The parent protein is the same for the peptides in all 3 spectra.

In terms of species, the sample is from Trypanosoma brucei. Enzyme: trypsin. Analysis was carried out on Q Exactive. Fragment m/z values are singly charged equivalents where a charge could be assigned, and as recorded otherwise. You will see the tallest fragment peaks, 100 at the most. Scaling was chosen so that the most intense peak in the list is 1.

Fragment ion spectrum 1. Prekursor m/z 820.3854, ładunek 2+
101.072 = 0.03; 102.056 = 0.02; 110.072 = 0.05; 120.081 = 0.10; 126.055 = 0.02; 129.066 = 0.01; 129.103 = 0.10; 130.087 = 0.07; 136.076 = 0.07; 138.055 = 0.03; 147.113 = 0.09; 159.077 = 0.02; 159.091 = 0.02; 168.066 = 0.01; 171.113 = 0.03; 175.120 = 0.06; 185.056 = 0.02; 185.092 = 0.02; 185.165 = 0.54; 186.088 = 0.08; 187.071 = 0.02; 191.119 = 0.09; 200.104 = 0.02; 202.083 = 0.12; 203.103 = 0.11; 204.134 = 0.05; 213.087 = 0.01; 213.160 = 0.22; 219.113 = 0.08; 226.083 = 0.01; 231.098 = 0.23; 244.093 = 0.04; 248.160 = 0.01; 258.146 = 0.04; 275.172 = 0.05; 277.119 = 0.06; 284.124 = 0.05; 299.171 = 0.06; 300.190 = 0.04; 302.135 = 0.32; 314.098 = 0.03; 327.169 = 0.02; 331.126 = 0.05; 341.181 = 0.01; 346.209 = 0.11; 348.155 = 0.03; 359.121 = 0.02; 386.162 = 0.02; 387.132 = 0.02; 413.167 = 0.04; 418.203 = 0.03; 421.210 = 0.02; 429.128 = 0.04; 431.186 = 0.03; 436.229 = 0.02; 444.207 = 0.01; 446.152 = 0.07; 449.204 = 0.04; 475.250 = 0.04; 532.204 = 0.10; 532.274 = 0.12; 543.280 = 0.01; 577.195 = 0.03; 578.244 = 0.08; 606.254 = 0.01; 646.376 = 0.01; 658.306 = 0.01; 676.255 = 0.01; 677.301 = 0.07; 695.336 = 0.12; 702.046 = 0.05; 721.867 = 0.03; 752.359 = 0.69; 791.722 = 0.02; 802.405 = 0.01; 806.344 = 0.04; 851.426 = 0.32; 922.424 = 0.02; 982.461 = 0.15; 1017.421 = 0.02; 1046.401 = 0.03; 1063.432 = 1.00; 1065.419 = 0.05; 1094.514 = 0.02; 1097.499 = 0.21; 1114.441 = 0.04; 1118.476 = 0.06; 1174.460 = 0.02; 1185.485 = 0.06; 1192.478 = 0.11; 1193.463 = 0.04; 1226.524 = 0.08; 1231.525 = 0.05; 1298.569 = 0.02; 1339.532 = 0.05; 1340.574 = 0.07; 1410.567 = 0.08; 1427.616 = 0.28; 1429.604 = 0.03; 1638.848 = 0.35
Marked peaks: y1+ at 147.113; y2+ at 275.172; y3+ at 346.209; y4+ at 475.250; y5+ at 532.274; y6+ at 695.336; y7+ at 752.359; y8+ at 851.426; y9+ at 982.461; y10+ at 1097.499; y12+ at 1340.574; y13+ at 1427.616; b2+ at 213.160; b3+ at 300.190; b5+ at 543.280; b6+ at 658.306; y1-H2O+ at 129.103; y1-NH3+ at 130.087; y2-NH3+ at 258.146; a2+ at 185.165; GE-CO internal at 159.077; GE internal at 187.071; AQ internal at 200.104; SN internal at 202.083; NE-H2O internal at 226.083; NE internal at 244.093; SNE internal at 331.126; NED internal at 359.121; ISNE internal at 444.207; SNED internal at 446.152; immonium Q at 101.072; immonium E at 102.056; immonium Y at 136.076
Sequence: VISNEDMVGYGEAQK
Estimated probability: 99%
Also possible: none in contention

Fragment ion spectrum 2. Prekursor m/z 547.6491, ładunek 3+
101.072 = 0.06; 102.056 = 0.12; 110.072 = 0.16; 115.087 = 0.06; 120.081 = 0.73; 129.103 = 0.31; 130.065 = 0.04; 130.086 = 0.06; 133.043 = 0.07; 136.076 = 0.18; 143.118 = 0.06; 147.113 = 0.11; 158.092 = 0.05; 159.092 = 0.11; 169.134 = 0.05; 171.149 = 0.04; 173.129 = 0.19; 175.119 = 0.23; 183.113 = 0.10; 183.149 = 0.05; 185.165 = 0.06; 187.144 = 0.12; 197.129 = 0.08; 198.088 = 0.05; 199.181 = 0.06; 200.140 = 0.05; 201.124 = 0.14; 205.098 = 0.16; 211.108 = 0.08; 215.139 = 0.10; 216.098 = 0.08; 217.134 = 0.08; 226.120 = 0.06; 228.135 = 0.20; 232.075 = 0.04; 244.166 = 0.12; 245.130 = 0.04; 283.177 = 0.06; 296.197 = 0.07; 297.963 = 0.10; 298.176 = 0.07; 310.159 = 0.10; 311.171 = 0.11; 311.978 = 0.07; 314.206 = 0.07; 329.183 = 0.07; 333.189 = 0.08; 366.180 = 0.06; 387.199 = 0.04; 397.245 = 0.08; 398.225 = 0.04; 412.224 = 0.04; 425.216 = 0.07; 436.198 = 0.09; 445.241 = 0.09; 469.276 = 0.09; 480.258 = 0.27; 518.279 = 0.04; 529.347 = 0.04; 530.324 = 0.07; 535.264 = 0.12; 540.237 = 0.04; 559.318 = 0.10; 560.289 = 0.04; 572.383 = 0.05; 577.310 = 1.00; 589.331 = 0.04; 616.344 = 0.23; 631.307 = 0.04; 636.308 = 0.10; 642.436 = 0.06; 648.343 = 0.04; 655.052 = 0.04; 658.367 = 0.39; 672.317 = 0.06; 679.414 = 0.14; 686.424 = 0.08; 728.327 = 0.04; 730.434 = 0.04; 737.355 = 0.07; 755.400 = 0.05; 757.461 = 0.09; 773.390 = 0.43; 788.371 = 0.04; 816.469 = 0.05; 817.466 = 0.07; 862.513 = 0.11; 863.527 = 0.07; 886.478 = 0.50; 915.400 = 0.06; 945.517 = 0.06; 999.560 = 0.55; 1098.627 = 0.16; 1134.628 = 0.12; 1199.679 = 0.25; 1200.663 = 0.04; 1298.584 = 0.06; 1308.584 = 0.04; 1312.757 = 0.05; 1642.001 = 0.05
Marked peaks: y1+ at 147.113; y5+ at 445.241; y7+ at 658.367; y8+ at 773.390; y8++ at 387.199; y9+ at 886.478; y10+ at 999.560; y11+ at 1098.627; y12+ at 1199.679; y13+ at 1312.757; b2+ at 228.135; b3+ at 329.183; y1-H2O+ at 129.103; y1-NH3+ at 130.086; b2-NH3+ at 211.108; b3-H2O+ at 311.171; a2+ at 200.140; LTV-H2O internal at 296.197; LTV internal at 314.206
Sequence: INTLTVLIDGRPGSGK
Estimated probability: 99%
Also possible: none in contention

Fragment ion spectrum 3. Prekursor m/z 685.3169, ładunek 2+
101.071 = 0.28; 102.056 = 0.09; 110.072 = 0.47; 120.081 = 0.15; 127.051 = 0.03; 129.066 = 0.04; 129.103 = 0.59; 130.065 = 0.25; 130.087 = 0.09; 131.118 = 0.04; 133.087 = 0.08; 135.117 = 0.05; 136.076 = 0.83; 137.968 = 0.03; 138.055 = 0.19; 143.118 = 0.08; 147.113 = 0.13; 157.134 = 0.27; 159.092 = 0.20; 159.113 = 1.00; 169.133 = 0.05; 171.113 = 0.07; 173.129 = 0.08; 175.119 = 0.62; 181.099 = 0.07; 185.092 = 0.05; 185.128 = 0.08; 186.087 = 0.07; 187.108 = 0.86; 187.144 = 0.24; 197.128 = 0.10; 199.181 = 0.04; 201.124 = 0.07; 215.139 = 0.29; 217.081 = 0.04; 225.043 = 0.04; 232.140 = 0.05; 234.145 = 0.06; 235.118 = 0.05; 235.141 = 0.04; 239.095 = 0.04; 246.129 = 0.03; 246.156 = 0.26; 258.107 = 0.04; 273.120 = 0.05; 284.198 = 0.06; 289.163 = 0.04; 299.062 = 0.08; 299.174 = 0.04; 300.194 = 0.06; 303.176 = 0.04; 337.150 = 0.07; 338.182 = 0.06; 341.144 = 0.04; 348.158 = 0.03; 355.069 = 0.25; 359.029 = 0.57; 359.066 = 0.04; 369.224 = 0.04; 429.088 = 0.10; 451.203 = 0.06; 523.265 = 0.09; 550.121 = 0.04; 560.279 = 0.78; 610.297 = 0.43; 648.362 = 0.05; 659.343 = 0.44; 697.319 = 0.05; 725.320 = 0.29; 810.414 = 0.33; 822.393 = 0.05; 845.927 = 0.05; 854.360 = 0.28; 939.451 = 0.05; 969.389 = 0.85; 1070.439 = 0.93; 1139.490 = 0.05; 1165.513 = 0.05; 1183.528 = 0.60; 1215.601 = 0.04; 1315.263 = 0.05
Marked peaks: y1+ at 175.119; y2+ at 289.163; y4+ at 523.265; y5+ at 610.297; y6+ at 725.320; y7+ at 854.360; y8+ at 969.389; y9+ at 1070.439; y10+ at 1183.528; b2+ at 187.108; b3+ at 300.194; y10-H2O+ at 1165.513; a2+ at 159.113; AN internal at 186.087; LT-CO internal at 187.144; LT-H2O internal at 197.128; LT internal at 215.139; TD internal at 217.081; immonium E at 102.056; immonium Y at 136.076
Sequence: SVLTDEDSYANR
Estimated probability: 99%
Also possible: none in contention

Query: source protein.
Vesicle-fusing ATPase (TB927.1.1560, Q4GZ63).

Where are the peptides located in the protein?
SVLTDEDSYANR (9-20), INTLTVLIDGRPGSGK (516-531), VISNEDMVGYGEAQK (549-563).

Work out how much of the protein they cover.
Together they cover 43 out of 725 residues (6%).